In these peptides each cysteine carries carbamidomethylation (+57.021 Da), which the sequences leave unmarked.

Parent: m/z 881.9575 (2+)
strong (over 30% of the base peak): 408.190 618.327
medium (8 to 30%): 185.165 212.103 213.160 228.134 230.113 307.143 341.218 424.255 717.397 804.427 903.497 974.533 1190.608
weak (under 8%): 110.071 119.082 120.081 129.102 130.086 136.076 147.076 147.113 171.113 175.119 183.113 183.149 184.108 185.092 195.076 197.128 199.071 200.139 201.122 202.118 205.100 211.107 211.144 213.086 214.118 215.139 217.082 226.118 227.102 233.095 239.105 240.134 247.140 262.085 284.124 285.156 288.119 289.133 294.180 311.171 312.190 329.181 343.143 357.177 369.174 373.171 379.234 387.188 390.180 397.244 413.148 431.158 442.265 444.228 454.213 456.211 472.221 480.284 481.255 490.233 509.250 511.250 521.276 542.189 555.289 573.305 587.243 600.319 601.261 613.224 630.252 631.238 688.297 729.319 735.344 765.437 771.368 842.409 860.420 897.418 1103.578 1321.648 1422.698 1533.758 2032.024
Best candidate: IVQTMSEAVSVPITCK
Probability: 99%
Molecular formula: C75H131N19O25S2 | Calculated mass: 1761.9005 Da | Neutral mass: 1761.900 Da
Peak assignments:
y1-H2O	129.102
y1-NH3	130.086
y1	147.113
internal-AV	171.113
internal-PI-CO	183.149
a2	185.165
internal-VP	197.128
internal-SE-H2O	199.071
internal-VQ-CO	200.139
internal-QT-CO	202.118
internal-TM-CO	205.100
internal-PI	211.144
internal-QT-H2O	212.103
b2	213.160
internal-IT	215.139
internal-SE	217.082
internal-VQ	228.134
internal-QT	230.113
internal-TM	233.095
internal-TC	262.085
internal-SEA	288.119
y2-H2O	289.133
internal-PIT-H2O	294.180
y2	307.143
internal-VQT-H2O	311.171
internal-PIT	312.190
internal-VQT	329.181
b3	341.218
internal-SEAV	387.188
y3-H2O	390.180
internal-SVPI	397.244
y3	408.190
b4-H2O	424.255
b4	442.265
internal-PITC	472.221
y4	521.276
b5	573.305
y5-H2O	600.319
y5	618.327
y6	717.397
b7-H2O	771.368
y7	804.427
b8-H2O	842.409
b8	860.420
y8	903.497
y9	974.533
y10	1103.578
y11	1190.608
y12	1321.648
y13	1422.698

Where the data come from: Species listed for the study: Spodoptera frugiperda and Trichoplusia ni. Sample conditions: strain: Sf21; material: cells; extract: tryptic peptides, high pH reversed-phase prefractionated; method: MaxQuant Andromeda peak list, HCD FTMS. Digested with trypsin. These are deconvoluted peaks, so an ion of higher charge, the precursor included, can appear at its 1+ m/z.